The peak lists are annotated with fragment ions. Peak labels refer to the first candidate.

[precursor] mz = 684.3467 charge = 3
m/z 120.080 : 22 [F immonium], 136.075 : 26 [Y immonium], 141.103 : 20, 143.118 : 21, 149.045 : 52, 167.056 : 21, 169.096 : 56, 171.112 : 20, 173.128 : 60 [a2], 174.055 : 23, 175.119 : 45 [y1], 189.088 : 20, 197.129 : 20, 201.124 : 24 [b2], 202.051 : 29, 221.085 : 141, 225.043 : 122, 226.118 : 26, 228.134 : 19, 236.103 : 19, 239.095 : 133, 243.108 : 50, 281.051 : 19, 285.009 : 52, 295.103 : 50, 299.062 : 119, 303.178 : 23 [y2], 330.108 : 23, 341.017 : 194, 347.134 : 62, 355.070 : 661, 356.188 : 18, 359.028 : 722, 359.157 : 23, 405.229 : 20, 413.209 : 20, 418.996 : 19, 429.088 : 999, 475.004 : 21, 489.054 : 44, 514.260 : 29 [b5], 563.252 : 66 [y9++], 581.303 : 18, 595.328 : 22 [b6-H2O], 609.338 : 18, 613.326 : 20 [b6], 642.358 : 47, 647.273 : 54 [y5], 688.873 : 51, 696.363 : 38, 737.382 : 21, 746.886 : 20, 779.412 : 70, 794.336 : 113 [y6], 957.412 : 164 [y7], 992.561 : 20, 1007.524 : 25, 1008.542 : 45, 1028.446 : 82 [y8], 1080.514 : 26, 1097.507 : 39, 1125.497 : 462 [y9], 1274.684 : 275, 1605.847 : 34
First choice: TVQNAVITVPAYFNDS[Formyl]QR (0.85); or none of these (0.15)
Mods: formylation on S16
Molecular formula: C90H139N25O30
Share of listed intensity explained: 21%
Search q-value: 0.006
Precursor neutral mass: 2050.018 Da

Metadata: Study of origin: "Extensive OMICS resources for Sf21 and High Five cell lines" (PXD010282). The study covers Spodoptera frugiperda and Trichoplusia ni. Digestion was done with trypsin. The software merged each recognised isotope cluster into one peak at charge 1.